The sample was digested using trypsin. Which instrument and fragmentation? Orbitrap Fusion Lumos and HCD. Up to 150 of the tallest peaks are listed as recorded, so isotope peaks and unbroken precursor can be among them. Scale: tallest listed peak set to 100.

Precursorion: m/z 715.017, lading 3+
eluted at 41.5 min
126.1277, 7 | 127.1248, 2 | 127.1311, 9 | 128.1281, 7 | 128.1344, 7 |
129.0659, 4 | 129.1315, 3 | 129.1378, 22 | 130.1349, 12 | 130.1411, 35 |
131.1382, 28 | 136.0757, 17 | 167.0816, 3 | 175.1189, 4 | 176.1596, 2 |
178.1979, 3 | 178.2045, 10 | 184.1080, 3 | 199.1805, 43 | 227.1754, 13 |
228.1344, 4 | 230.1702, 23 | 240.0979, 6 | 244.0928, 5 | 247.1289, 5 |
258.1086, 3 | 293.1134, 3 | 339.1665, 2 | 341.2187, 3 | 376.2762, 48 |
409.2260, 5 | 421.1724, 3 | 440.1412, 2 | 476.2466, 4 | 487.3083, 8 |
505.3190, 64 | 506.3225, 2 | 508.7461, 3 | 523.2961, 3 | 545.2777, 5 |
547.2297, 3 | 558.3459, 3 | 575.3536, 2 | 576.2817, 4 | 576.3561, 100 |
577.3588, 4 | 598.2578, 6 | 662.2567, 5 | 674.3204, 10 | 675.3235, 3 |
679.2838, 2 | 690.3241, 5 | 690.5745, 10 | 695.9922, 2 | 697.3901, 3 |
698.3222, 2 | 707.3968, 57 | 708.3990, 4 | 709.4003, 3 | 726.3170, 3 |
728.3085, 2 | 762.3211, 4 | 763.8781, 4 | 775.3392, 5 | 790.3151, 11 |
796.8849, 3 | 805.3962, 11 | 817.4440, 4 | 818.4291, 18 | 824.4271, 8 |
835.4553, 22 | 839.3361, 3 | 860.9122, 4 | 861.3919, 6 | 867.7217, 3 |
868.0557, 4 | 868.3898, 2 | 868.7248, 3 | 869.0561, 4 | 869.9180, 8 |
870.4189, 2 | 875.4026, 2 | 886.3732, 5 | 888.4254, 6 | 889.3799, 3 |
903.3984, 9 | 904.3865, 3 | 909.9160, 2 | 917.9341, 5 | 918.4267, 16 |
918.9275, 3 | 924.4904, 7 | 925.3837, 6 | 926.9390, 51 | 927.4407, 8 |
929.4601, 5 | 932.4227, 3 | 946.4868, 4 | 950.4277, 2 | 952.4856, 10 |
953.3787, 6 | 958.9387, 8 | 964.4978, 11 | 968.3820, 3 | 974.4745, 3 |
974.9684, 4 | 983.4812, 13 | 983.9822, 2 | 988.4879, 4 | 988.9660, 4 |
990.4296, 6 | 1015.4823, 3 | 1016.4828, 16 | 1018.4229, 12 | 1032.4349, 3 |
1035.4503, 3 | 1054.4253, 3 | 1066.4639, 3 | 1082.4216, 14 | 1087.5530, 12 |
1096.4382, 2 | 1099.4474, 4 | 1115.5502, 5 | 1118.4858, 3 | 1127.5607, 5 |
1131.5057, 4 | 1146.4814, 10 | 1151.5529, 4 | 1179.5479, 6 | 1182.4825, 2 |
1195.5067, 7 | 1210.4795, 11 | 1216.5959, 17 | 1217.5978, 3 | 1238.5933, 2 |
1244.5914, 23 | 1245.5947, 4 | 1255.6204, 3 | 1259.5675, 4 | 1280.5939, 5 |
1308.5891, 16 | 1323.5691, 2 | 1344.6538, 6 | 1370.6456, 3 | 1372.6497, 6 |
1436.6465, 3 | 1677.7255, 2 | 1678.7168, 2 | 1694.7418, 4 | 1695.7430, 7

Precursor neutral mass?
2142.029 Da, obtained as 3 × (m/z − 1.00728).

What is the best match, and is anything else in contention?
#1 ILNEM[+15.9949]RDQYEQMAEK[+229.1629] (confidence 0.99)

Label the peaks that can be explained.
126.1277 reporter, 127.1248 reporter, 127.1311 reporter, 128.1281 reporter, 128.1344 reporter, 129.1315 reporter, 129.1378 reporter, 130.1349 reporter, 130.1411 reporter, 131.1382 reporter, 136.0757 imm(Y), 199.1805 a2, 227.1754 b2, 228.1344 internal LN, 230.1702 whole tag, 240.0979 internal EQ-18, 244.0928 internal NE, 258.1086 internal EQ, 293.1134 internal YE, 341.2187 b3, 376.2762 y1, 409.2260 y5-18^2, 421.1724 internal QYE, 487.3083 y2-18, 505.3190 y2, 506.3225 y2 iso1, 508.7461 b8^2, 547.2297 internal NEM[+15.9949]R, 558.3459 y3-18, 576.3561 y3, 577.3588 y3 iso1, 707.3968 y4, 708.3990 y4 iso1, 709.4003 b6-64, 763.8781 y10^2, 775.3392 b12-18^2, 817.4440 y5-18, 818.4291 y5-17, 824.4271 b7-64, 835.4553 y5, 888.4254 b7, 926.9390 y13-64^2, 927.4407 y13-64^2 iso1, 946.4868 y6-18, 950.4277 y13-17^2, 952.4856 b8-64, 958.9387 y13^2, 964.4978 y6, 983.4812 y14-64^2, 983.9822 y14-64^2 iso1, 988.4879 a8, 1015.4823 y14^2, 1016.4828 b8, 1115.5502 b9-64, 1127.5607 y7, 1151.5529 a9, 1179.5479 b9, 1238.5933 y8-17, 1244.5914 b10-64, 1245.5947 b10-64 iso1, 1255.6204 y8, 1280.5939 a10, 1308.5891 b10, 1370.6456 y9, 1372.6497 b11-64, 1436.6465 b11

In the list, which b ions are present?
b2, b3, b7, b8, b9, b10 and b11.

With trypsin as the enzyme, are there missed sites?
Missed sites: 1, after R6.

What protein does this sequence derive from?
Keratin, type I cytoskeletal 16 (Krt16, Q9Z2K1), residues 281 to 295 (not unique: other genes encoding it, 2).

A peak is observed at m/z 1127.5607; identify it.
mz=1127.5607; ion=y7; description=the last 7 residues (YEQMAEK), charge 1+